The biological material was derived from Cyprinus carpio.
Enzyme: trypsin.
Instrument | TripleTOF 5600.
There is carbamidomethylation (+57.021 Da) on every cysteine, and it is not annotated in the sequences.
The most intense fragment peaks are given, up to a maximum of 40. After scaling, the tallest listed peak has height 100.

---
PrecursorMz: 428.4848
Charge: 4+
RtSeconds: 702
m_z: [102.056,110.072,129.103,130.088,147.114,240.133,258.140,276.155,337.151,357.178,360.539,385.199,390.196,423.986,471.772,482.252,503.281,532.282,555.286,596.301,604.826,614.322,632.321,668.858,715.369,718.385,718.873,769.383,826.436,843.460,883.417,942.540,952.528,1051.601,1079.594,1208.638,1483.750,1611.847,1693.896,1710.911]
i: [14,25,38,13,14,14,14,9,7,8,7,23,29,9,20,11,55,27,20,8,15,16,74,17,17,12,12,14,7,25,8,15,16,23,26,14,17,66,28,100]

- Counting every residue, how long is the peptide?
  The peptide has 14 residues.

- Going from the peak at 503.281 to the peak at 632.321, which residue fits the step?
  The residue mass of glutamate (E) is 129.043, which matches the gap of 129.040.

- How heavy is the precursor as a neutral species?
  The calculation (m/z − 1.00728) × 4 returns 1709.910 Da.

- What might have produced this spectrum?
  VKRLETTNHELNEK
Conf.: 99%

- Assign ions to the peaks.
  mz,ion
102.056,immonium E
110.072,immonium H
129.103,y(1)-H2O+
130.088,y(1)-NH3+
147.114,y(1)+
276.155,y(2)+
357.178,ELN internal
360.539,b(9)+++
385.199,y(6)++
390.196,y(3)+
423.986,parent-H2O++++
471.772,b(8)++
503.281,y(4)+
596.301,b(10)-NH3++
604.826,b(10)++
614.322,y(5)-H2O+
632.321,y(5)+
718.385,b(12)++
769.383,y(6)+
883.417,y(7)+
942.540,b(8)+
1051.601,a(9)+
1079.594,b(9)+
1208.638,b(10)+
1483.750,y(12)+
1611.847,y(13)+
1710.911,parent+